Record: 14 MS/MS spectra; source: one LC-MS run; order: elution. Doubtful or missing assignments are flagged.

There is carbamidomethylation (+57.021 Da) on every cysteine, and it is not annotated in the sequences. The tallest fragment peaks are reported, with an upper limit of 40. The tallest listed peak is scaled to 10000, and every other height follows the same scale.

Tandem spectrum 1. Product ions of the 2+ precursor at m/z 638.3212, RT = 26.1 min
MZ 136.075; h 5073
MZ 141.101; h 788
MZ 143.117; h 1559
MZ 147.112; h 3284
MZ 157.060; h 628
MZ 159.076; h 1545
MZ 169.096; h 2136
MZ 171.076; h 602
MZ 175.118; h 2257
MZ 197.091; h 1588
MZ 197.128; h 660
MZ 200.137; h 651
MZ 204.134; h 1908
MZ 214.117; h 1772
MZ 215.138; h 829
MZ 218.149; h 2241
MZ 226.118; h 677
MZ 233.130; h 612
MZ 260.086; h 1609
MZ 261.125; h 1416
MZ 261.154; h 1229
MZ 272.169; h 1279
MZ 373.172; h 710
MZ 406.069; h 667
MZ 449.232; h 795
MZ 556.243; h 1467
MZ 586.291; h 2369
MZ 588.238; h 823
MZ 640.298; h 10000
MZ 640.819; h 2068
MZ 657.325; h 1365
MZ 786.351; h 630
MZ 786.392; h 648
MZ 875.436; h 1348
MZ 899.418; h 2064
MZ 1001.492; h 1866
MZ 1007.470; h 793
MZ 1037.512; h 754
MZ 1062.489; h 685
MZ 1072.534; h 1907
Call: unassigned

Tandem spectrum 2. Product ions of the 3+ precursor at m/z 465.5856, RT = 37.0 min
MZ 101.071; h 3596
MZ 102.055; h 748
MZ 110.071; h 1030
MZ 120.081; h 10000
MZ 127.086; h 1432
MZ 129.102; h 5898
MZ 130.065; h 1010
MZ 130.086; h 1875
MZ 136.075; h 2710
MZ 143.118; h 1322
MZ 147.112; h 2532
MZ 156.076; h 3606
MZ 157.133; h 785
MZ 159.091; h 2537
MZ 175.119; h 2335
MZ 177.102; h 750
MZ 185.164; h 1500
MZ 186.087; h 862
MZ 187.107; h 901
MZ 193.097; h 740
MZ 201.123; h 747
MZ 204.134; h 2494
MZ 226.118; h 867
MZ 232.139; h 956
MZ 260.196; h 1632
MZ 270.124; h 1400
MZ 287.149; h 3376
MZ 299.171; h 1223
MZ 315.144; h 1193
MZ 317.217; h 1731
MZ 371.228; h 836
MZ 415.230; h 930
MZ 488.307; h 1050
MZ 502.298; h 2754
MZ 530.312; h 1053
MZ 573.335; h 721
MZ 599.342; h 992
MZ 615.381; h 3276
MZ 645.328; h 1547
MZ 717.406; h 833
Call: unidentified

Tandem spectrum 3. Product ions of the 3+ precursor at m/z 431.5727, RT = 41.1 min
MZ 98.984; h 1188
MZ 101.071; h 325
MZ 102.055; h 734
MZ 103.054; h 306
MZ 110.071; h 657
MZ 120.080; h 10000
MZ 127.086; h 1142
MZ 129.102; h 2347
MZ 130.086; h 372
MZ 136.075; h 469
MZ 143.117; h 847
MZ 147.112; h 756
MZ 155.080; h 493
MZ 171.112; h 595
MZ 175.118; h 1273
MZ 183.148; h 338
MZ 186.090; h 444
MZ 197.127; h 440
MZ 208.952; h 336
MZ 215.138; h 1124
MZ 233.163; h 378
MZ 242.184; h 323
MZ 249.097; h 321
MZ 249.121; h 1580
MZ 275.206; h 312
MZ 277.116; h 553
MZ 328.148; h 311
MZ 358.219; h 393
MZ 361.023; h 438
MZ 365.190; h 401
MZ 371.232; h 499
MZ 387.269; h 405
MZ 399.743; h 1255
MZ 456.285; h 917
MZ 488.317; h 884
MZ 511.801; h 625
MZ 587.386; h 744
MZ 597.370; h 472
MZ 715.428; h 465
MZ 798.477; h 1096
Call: unknown

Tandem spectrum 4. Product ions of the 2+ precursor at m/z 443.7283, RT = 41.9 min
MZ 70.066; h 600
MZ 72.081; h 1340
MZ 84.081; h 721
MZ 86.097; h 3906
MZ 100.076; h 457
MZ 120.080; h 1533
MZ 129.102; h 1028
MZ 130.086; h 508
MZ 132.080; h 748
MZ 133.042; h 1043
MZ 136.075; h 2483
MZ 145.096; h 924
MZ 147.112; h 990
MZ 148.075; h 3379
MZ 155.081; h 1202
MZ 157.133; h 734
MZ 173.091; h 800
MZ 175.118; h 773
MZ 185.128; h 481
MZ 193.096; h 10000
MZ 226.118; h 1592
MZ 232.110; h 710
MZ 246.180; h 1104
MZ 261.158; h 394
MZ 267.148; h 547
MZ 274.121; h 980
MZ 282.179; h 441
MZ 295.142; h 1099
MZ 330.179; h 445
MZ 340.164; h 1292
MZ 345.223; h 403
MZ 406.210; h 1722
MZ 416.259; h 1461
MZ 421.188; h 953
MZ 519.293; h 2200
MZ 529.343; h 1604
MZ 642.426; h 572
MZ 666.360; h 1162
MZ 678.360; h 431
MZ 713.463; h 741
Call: no peptide assigned

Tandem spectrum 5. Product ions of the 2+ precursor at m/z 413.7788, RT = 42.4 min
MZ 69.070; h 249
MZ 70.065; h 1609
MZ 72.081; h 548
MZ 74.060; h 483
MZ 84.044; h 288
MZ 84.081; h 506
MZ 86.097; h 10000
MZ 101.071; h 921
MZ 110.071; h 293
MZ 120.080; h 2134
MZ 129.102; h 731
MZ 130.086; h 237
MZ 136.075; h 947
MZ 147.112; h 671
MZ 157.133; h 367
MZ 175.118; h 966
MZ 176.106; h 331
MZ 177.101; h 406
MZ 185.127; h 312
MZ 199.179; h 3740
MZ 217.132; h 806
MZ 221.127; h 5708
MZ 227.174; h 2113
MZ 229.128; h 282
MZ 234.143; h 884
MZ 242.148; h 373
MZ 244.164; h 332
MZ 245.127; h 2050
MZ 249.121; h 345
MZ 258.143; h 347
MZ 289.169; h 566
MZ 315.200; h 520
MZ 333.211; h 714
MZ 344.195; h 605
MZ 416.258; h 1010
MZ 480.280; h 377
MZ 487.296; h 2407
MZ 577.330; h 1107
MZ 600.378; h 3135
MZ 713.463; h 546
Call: LLLQLAR [0.75]
Peaks accounted for: 86.097 [imm. L/I]; 199.179 [a2]; 600.378 [y5]; 487.296 [y4]; 227.174 [b2]; 175.118 [y1]; 101.071 [imm. Q]; 713.463 [y6]; 242.148 [internal LQ]; 157.133 [internal LA-CO]; 185.127 [internal LA]; 84.044 [imm. Q-NH3]; 229.128 [y2-NH3]

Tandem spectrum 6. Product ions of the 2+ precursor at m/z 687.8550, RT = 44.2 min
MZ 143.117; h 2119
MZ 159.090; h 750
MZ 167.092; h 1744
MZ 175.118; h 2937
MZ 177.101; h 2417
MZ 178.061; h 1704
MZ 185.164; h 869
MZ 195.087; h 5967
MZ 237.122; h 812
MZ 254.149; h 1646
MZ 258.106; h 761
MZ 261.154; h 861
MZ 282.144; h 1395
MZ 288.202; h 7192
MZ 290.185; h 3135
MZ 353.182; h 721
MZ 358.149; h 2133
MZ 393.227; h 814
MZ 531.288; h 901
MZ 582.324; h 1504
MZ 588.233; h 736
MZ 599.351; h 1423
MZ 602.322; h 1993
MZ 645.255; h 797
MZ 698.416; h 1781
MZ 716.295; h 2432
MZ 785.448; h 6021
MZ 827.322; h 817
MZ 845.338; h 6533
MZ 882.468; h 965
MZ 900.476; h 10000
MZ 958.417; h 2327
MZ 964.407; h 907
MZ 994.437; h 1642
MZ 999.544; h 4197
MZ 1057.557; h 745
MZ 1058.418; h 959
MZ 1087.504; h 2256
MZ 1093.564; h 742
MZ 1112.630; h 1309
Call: none found

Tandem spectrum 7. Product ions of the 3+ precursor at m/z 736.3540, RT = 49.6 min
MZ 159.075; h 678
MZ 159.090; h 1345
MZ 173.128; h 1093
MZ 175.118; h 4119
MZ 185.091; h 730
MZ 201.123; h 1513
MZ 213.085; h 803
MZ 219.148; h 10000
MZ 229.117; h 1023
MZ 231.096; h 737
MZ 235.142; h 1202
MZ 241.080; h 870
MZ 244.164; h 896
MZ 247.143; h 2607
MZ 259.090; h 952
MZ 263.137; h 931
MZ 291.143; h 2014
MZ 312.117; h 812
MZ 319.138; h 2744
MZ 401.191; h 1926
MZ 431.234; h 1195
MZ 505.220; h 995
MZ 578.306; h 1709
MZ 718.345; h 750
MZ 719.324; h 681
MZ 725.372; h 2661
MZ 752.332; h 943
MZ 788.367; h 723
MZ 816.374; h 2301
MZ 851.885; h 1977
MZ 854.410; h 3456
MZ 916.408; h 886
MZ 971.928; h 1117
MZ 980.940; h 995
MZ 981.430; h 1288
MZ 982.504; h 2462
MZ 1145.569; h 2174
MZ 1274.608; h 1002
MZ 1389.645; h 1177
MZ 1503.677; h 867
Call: unassigned

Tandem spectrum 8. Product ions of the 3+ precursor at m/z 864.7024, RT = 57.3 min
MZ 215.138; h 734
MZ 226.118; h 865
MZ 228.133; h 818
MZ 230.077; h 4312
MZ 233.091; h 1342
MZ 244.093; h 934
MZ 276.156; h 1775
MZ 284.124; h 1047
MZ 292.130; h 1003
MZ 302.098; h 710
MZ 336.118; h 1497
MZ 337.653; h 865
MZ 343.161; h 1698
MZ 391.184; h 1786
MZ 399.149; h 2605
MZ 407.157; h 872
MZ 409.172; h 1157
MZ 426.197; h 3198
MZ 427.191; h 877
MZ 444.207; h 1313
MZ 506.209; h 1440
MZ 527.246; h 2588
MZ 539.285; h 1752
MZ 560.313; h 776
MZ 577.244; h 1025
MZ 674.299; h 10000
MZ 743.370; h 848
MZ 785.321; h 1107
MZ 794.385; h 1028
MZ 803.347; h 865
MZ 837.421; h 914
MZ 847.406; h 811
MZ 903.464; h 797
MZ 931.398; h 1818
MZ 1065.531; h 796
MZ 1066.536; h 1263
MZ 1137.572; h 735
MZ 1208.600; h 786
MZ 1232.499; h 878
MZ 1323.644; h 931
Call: no confident match

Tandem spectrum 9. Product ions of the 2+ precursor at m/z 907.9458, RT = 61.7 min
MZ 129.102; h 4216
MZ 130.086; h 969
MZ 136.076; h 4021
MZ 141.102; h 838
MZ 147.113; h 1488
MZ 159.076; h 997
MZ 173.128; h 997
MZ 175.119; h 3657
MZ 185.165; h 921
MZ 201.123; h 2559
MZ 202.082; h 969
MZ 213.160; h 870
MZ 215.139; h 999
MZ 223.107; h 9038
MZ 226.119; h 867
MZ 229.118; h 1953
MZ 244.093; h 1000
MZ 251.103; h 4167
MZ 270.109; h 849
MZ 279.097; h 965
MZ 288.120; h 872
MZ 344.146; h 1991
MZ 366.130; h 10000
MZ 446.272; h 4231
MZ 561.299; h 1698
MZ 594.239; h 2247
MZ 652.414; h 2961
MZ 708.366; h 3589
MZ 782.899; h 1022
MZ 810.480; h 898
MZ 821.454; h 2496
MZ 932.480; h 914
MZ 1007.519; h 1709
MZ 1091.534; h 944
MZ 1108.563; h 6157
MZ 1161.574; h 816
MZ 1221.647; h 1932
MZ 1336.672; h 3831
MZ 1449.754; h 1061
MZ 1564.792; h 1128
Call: not identified

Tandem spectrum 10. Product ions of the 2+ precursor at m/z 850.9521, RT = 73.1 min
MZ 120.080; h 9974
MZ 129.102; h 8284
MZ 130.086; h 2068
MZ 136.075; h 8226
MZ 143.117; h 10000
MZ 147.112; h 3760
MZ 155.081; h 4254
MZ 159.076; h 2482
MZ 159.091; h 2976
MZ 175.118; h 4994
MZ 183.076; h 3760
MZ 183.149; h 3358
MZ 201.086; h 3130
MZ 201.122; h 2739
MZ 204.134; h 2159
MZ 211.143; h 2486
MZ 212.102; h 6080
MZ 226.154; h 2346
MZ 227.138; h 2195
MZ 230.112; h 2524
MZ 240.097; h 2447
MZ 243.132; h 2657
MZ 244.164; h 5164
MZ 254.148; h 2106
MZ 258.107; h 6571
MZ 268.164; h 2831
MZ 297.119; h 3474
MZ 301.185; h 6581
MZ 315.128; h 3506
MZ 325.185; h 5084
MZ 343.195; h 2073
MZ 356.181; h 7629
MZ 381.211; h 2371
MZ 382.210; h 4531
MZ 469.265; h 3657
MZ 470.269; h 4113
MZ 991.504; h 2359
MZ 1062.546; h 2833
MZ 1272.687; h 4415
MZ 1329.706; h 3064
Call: no peptide assigned

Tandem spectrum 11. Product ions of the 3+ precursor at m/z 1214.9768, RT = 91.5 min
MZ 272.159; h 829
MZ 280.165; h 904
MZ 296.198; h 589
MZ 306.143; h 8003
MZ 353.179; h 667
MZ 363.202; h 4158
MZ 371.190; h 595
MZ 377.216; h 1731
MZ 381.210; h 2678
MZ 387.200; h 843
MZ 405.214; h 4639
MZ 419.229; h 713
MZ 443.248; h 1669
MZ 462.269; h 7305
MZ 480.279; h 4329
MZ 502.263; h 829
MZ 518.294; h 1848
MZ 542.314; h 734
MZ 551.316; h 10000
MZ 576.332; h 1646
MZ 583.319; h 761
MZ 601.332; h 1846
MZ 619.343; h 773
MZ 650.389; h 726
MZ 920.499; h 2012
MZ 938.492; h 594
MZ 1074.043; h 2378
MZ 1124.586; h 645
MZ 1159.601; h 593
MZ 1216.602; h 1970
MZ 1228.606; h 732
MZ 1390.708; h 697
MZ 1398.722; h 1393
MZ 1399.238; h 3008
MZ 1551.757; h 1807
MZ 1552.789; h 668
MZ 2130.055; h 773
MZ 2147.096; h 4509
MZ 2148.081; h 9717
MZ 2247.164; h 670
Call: unknown

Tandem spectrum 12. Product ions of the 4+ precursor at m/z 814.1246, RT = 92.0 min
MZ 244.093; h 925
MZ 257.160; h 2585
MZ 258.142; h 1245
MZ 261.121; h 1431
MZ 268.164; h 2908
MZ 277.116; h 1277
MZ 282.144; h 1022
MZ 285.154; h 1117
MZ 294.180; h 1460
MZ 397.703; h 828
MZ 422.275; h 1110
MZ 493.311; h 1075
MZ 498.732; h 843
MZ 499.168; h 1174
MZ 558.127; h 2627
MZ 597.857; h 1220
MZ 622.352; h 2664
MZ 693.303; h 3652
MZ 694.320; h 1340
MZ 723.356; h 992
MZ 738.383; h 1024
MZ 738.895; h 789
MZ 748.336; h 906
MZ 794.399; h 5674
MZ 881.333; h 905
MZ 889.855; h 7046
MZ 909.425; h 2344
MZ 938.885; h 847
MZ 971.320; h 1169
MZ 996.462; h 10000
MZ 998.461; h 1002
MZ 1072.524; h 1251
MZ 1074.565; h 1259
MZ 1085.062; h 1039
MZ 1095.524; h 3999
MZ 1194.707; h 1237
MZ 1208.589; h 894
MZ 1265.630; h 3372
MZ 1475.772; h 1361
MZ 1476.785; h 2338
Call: no peptide assigned

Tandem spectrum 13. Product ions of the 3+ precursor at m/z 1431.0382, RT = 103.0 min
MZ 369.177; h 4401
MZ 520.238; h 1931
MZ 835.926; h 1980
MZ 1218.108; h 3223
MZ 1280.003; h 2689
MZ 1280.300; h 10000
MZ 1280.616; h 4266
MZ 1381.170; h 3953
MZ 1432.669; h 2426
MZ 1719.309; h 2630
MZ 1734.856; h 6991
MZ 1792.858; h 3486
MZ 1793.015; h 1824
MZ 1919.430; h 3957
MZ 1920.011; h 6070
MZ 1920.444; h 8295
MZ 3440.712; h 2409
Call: no reliable match

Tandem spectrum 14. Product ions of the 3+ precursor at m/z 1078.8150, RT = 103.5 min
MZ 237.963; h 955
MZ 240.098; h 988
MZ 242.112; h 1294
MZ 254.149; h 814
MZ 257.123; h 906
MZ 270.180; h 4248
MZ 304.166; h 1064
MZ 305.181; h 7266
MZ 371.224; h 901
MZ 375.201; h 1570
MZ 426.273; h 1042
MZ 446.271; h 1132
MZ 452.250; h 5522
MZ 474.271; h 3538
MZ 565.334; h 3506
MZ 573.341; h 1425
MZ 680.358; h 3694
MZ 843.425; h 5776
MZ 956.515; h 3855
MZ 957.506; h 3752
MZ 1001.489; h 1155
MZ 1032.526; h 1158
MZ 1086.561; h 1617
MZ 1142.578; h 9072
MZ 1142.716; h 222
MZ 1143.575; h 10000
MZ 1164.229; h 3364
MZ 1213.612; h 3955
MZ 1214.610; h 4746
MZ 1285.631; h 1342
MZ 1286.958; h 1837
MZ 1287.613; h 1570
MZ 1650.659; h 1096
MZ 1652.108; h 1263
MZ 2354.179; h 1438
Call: unidentified

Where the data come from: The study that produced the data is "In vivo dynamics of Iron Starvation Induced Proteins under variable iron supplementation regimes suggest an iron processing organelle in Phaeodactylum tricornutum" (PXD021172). The sample was taken from Phaeodactylum tricornutum. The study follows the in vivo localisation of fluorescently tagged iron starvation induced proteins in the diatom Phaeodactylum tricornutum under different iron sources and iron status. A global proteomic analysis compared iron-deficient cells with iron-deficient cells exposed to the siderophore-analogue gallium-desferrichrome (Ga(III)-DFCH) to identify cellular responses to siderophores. Experimental condition: material: cells. The peptides result from digestion with trypsin. Instrument used: Q Exactive Plus.